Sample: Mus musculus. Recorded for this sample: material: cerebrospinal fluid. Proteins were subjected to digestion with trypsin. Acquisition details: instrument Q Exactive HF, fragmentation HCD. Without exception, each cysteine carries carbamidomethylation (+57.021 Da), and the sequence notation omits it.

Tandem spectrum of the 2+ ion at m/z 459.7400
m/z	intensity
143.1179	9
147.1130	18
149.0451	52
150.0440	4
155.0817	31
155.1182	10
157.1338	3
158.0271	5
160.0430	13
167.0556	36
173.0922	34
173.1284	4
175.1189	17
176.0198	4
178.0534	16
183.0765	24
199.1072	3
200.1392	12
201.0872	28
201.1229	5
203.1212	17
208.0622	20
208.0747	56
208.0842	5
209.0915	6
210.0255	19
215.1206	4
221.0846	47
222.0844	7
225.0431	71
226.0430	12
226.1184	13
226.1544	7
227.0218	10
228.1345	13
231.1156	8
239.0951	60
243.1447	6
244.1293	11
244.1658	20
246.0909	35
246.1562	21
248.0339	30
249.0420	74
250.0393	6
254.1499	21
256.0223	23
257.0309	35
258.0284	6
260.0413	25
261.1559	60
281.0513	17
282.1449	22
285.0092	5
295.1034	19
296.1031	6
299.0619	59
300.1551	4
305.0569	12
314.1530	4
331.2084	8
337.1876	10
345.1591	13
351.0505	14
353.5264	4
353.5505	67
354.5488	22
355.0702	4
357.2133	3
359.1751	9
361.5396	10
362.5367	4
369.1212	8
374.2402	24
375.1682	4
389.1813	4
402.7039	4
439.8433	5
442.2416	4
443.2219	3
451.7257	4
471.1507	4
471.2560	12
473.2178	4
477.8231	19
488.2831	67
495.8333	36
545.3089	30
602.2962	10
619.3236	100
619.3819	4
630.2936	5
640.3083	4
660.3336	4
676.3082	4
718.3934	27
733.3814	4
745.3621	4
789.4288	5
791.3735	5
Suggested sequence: EAVMNINK (confidence 99%)
Modifications: none; Formula: C38H67N11O13S; Calculated monoisotopic mass: 917.4641 Da; Error: +1.5 ppm; Backbone bonds with an ion: 7 of 7; Protein's organism: Mus musculus; Observed mass: 917.465 Da
Matched peaks: 619.3236: y5 | 488.2831: y4 | 261.1559: y2 | 173.0922: a2 | 201.0872: b2 | 718.3934: y6 | 374.2402: y3 | 183.0765: b2-H2O | 282.1449: b3-H2O | 147.1130: y1 | 345.1591: internal VMN | 471.2560: y4-NH3 | 244.1293: y2-NH3 | 602.2962: y5-NH3 | 359.1751: internal MNI | 243.1447: y2-H2O | 789.4288: y7 | 300.1551: b3 | 640.3083: b6-H2O | 473.2178: internal MNIN | 357.2133: y3-NH3